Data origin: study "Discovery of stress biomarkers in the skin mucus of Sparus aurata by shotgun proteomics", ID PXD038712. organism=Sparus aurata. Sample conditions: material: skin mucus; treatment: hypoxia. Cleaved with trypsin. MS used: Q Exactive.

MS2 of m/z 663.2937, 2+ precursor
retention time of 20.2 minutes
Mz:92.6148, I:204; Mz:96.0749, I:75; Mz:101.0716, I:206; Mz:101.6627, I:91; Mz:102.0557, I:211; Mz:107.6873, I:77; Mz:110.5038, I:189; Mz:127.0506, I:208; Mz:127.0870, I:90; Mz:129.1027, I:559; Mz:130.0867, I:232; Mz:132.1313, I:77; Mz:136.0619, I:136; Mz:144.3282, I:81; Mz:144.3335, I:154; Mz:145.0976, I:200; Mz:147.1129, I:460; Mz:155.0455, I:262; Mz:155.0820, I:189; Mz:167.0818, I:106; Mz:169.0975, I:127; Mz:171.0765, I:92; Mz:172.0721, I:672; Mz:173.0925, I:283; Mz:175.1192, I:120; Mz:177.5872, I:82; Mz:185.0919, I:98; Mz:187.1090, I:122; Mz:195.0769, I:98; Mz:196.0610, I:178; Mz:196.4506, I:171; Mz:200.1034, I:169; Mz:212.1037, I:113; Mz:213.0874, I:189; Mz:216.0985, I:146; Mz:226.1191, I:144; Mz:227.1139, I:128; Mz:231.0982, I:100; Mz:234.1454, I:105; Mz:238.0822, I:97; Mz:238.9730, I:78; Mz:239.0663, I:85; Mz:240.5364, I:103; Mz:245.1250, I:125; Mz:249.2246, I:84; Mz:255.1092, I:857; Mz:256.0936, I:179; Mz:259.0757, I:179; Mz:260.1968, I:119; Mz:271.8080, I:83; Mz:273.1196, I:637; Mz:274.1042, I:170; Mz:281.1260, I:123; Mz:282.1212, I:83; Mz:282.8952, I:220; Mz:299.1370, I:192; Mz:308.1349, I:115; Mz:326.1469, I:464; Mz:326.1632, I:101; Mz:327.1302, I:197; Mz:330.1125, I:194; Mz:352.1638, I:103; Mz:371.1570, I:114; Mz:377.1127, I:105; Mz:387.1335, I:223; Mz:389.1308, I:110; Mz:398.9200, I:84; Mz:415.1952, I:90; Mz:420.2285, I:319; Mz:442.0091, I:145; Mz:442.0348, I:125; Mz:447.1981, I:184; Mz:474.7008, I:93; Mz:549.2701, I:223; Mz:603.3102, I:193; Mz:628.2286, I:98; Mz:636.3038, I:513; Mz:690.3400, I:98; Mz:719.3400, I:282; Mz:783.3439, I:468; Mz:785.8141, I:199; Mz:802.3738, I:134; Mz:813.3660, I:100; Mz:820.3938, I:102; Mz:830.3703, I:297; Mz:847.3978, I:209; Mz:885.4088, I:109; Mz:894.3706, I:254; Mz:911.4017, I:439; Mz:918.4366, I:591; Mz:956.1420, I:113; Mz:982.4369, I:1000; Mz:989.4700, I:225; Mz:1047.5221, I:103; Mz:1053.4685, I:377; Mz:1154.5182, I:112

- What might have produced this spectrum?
  GNTAAQM[+15.9949]SEC[+57.0215]LK
Confidence: 0.99

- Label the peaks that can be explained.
  y8 982.4369
b3-H2O 255.1092
b2 172.0721
b3 273.1196
y8-CH4SO 918.4366
y1-H2O 129.1027
y5 636.3038
y6 783.3439
b4-H2O 326.1469
y1 147.1129
y7 911.4017
y9 1053.4685
y3 420.2285
internal TA 173.0925
y6-CH4SO 719.3400
b2-NH3 155.0455
y7-NH3 894.3706
y1-NH3 130.0867
y9-CH4SO 989.4700
y4 549.2701
imm(E) 102.0557
y7-CH4SO 847.3978
imm(Q) 101.0716
internal TA-CO 145.0976
b4-NH3 327.1302
internal TA-H2O 155.0820
y7-H2O²⁺ 447.1981
b3-NH3 256.0936
internal AQ 200.1034
internal NT 216.0985
a3 245.1250
y2 260.1968
y10 1154.5182
internal SEC[+57.0215] 377.1127
b5 415.1952

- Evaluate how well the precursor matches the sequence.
  Since the calculated m/z is 663.2948, the error works out to -1.7 ppm.